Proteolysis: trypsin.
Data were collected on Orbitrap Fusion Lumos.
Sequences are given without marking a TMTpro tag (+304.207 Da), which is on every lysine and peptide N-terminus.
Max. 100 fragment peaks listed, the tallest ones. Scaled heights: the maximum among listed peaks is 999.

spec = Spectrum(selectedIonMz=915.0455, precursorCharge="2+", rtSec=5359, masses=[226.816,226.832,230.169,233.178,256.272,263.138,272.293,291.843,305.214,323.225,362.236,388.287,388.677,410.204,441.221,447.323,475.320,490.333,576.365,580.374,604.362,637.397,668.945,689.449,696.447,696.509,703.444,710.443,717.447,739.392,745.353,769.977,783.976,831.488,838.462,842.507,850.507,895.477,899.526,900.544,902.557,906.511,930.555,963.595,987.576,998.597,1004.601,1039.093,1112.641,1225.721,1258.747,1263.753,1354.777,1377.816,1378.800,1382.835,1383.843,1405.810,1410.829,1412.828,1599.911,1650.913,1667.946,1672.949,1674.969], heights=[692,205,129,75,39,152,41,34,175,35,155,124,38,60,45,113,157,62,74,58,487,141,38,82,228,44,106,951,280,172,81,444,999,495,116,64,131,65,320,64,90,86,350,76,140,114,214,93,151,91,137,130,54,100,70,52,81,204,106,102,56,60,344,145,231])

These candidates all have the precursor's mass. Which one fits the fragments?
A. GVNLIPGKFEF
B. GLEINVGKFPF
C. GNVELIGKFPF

B fits best. Matched b and y ions: 1 for A, 17 for B and 9 for C.

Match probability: 0.99
Annotated peaks:
263.138,y2
305.214,tag ion
362.236,b1
410.204,y3
447.323,a2
475.320,b2
576.365,a3
580.374,internal KF
604.362,b3
637.397,internal GKF
689.449,a4
703.444,internal NVGK
710.443,b8++
717.447,b4
783.976,b9++
831.488,b5
842.507,y4
899.526,y5
902.557,a6
930.555,b6
987.576,b7
998.597,y6
1112.641,y7
1225.721,y8
1354.777,y9